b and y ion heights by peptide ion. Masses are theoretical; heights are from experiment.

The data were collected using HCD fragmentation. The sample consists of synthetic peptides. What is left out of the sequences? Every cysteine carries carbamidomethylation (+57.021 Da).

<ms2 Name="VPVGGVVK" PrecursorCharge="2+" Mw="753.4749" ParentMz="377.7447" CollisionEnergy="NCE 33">
<ions>
  <pt mz="147.113" intensity="470" label="y1"/>
  <pt mz="197.128" intensity="350" label="b2"/>
  <pt mz="246.181" intensity="330" label="y2"/>
  <pt mz="328.211" intensity="929" label="y7++"/>
  <pt mz="345.250" intensity="30" label="y3"/>
  <pt mz="353.218" intensity="20" label="b4"/>
  <pt mz="402.271" intensity="70" label="y4"/>
  <pt mz="410.240" intensity="500" label="b5"/>
  <pt mz="459.293" intensity="999" label="y5"/>
  <pt mz="509.308" intensity="170" label="b6"/>
  <pt mz="558.361" intensity="879" label="y6"/>
  <pt mz="655.414" intensity="440" label="y7"/>
</ions>
</ms2>

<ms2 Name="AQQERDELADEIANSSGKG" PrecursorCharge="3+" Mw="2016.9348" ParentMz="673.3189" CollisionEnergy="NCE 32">
<ions>
  <pt mz="200.103" intensity="330" label="b2"/>
  <pt mz="204.134" intensity="90" label="y2"/>
  <pt mz="261.156" intensity="150" label="y3"/>
  <pt mz="328.162" intensity="40" label="b3"/>
  <pt mz="348.188" intensity="180" label="y4"/>
  <pt mz="364.670" intensity="20" label="b6++"/>
  <pt mz="367.196" intensity="20" label="y8++"/>
  <pt mz="429.191" intensity="190" label="b7++"/>
  <pt mz="435.220" intensity="250" label="y5"/>
  <pt mz="457.204" intensity="30" label="b4"/>
  <pt mz="485.733" intensity="120" label="b8++"/>
  <pt mz="521.252" intensity="90" label="b9++"/>
  <pt mz="549.263" intensity="400" label="y6"/>
  <pt mz="578.765" intensity="270" label="b10++"/>
  <pt mz="613.305" intensity="40" label="b5"/>
  <pt mz="620.300" intensity="999" label="y7"/>
  <pt mz="643.286" intensity="150" label="b11++"/>
  <pt mz="728.332" intensity="60" label="b6"/>
  <pt mz="733.384" intensity="350" label="y8"/>
  <pt mz="781.376" intensity="20" label="y15++"/>
  <pt mz="845.898" intensity="50" label="y16++"/>
  <pt mz="857.375" intensity="480" label="b7"/>
  <pt mz="862.427" intensity="170" label="y9"/>
  <pt mz="909.927" intensity="210" label="y17++"/>
  <pt mz="970.459" intensity="260" label="b8"/>
  <pt mz="977.453" intensity="310" label="y10"/>
  <pt mz="1041.496" intensity="180" label="b9"/>
  <pt mz="1048.491" intensity="160" label="y11"/>
  <pt mz="1156.523" intensity="200" label="b10"/>
  <pt mz="1285.566" intensity="280" label="b11"/>
</ions>
</ms2>

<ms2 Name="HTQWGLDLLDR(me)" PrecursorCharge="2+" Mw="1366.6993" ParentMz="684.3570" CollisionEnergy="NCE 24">
<ions>
  <pt mz="189.135" intensity="290" label="y1"/>
  <pt mz="239.114" intensity="999" label="b2"/>
  <pt mz="304.162" intensity="20" label="y2"/>
  <pt mz="367.172" intensity="160" label="b3"/>
  <pt mz="530.330" intensity="290" label="y4"/>
  <pt mz="553.252" intensity="230" label="b4"/>
  <pt mz="615.828" intensity="200" label="y10++"/>
  <pt mz="645.357" intensity="140" label="y5"/>
  <pt mz="723.357" intensity="40" label="b6"/>
  <pt mz="758.441" intensity="30" label="y6"/>
  <pt mz="815.462" intensity="430" label="y7"/>
  <pt mz="838.384" intensity="190" label="b7"/>
  <pt mz="1001.541" intensity="589" label="y8"/>
  <pt mz="1129.600" intensity="869" label="y9"/>
  <pt mz="1179.579" intensity="200" label="b10"/>
  <pt mz="1230.648" intensity="370" label="y10"/>
</ions>
</ms2>

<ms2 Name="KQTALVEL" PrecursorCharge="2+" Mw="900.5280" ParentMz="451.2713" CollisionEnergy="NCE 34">
<ions>
  <pt mz="132.102" intensity="999" label="y1"/>
  <pt mz="257.161" intensity="149" label="b2"/>
  <pt mz="261.145" intensity="95" label="y2"/>
  <pt mz="358.208" intensity="95" label="b3"/>
  <pt mz="429.246" intensity="216" label="b4"/>
  <pt mz="542.330" intensity="985" label="b5"/>
  <pt mz="641.398" intensity="688" label="b6"/>
  <pt mz="770.441" intensity="270" label="b7"/>
</ions>
</ms2>

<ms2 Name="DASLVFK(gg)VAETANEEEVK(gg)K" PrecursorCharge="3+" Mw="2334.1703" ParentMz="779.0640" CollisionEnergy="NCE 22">
<ions>
  <pt mz="147.113" intensity="60" label="y1"/>
  <pt mz="187.071" intensity="120" label="b2"/>
  <pt mz="274.103" intensity="200" label="b3"/>
  <pt mz="387.187" intensity="230" label="b4"/>
  <pt mz="389.251" intensity="100" label="y2"/>
  <pt mz="438.235" intensity="30" label="b7++"/>
  <pt mz="486.256" intensity="200" label="b5"/>
  <pt mz="488.319" intensity="60" label="y3"/>
  <pt mz="495.249" intensity="60" label="y7++"/>
  <pt mz="530.767" intensity="40" label="y8++"/>
  <pt mz="581.291" intensity="120" label="y9++"/>
  <pt mz="617.362" intensity="60" label="y4"/>
  <pt mz="633.324" intensity="70" label="b6"/>
  <pt mz="638.333" intensity="20" label="b11++"/>
  <pt mz="645.812" intensity="100" label="y10++"/>
  <pt mz="681.331" intensity="110" label="y11++"/>
  <pt mz="730.873" intensity="120" label="b13++"/>
  <pt mz="746.404" intensity="190" label="y5"/>
  <pt mz="795.394" intensity="60" label="b14++"/>
  <pt mz="851.934" intensity="240" label="y13++"/>
  <pt mz="875.447" intensity="160" label="y6"/>
  <pt mz="925.468" intensity="999" label="y14++"/>
  <pt mz="974.531" intensity="100" label="b8"/>
  <pt mz="975.002" intensity="659" label="y15++"/>
  <pt mz="989.490" intensity="230" label="y7"/>
  <pt mz="1031.544" intensity="170" label="y16++"/>
  <pt mz="1045.568" intensity="50" label="b9"/>
  <pt mz="1060.527" intensity="90" label="y8"/>
  <pt mz="1075.060" intensity="180" label="y17++"/>
  <pt mz="1095.040" intensity="30" label="b18++"/>
  <pt mz="1161.575" intensity="80" label="y9"/>
  <pt mz="1174.610" intensity="40" label="b10"/>
  <pt mz="1290.617" intensity="70" label="y10"/>
  <pt mz="1361.654" intensity="50" label="y11"/>
  <pt mz="1460.723" intensity="50" label="y12"/>
</ions>
</ms2>

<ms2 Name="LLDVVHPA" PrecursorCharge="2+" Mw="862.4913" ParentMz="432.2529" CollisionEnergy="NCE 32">
<ions>
  <pt mz="187.108" intensity="460" label="y2"/>
  <pt mz="227.175" intensity="310" label="b2"/>
  <pt mz="324.167" intensity="549" label="y3"/>
  <pt mz="342.202" intensity="140" label="b3"/>
  <pt mz="375.711" intensity="10" label="y7++"/>
  <pt mz="423.235" intensity="549" label="y4"/>
  <pt mz="441.271" intensity="20" label="b4"/>
  <pt mz="522.303" intensity="180" label="y5"/>
  <pt mz="637.330" intensity="999" label="y6"/>
  <pt mz="750.414" intensity="320" label="y7"/>
</ions>
</ms2>

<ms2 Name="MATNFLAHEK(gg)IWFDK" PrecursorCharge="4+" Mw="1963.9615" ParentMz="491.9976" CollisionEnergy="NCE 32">
<ions>
  <pt mz="147.113" intensity="579" label="y1"/>
  <pt mz="203.085" intensity="330" label="b2"/>
  <pt mz="262.140" intensity="519" label="y2"/>
  <pt mz="298.147" intensity="20" label="y4++"/>
  <pt mz="304.133" intensity="90" label="b3"/>
  <pt mz="406.208" intensity="50" label="y8+++"/>
  <pt mz="409.208" intensity="689" label="y3"/>
  <pt mz="418.175" intensity="160" label="b4"/>
  <pt mz="565.244" intensity="220" label="b5"/>
  <pt mz="588.302" intensity="40" label="y13+++"/>
  <pt mz="595.287" intensity="839" label="y4"/>
  <pt mz="608.809" intensity="549" label="y8++"/>
  <pt mz="644.328" intensity="999" label="y9++"/>
  <pt mz="700.870" intensity="460" label="y10++"/>
  <pt mz="708.372" intensity="210" label="y5"/>
  <pt mz="774.404" intensity="519" label="y11++"/>
  <pt mz="831.425" intensity="400" label="y12++"/>
  <pt mz="881.949" intensity="60" label="y13++"/>
  <pt mz="950.509" intensity="100" label="y6"/>
  <pt mz="1079.552" intensity="240" label="y7"/>
  <pt mz="1216.611" intensity="70" label="y8"/>
  <pt mz="1287.648" intensity="90" label="y9"/>
</ions>
</ms2>

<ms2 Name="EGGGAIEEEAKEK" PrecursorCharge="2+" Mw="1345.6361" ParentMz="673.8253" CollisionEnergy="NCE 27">
<ions>
  <pt mz="147.113" intensity="140" label="y1"/>
  <pt mz="187.071" intensity="40" label="b2"/>
  <pt mz="244.093" intensity="30" label="b3"/>
  <pt mz="276.155" intensity="160" label="y2"/>
  <pt mz="301.114" intensity="60" label="b4"/>
  <pt mz="372.151" intensity="320" label="b5"/>
  <pt mz="404.250" intensity="130" label="y3"/>
  <pt mz="475.287" intensity="180" label="y4"/>
  <pt mz="485.235" intensity="140" label="b6"/>
  <pt mz="488.253" intensity="110" label="y8++"/>
  <pt mz="523.772" intensity="80" label="y9++"/>
  <pt mz="552.283" intensity="150" label="y10++"/>
  <pt mz="580.793" intensity="390" label="y11++"/>
  <pt mz="604.330" intensity="190" label="y5"/>
  <pt mz="609.304" intensity="420" label="y12++"/>
  <pt mz="614.278" intensity="80" label="b7"/>
  <pt mz="733.373" intensity="370" label="y6"/>
  <pt mz="743.321" intensity="30" label="b8"/>
  <pt mz="862.415" intensity="999" label="y7"/>
  <pt mz="872.363" intensity="40" label="b9"/>
  <pt mz="943.400" intensity="30" label="b10"/>
  <pt mz="975.499" intensity="529" label="y8"/>
  <pt mz="1046.536" intensity="110" label="y9"/>
  <pt mz="1071.495" intensity="30" label="b11"/>
  <pt mz="1103.558" intensity="60" label="y10"/>
  <pt mz="1160.579" intensity="60" label="y11"/>
  <pt mz="1200.538" intensity="80" label="b12"/>
  <pt mz="1217.601" intensity="10" label="y12"/>
</ions>
</ms2>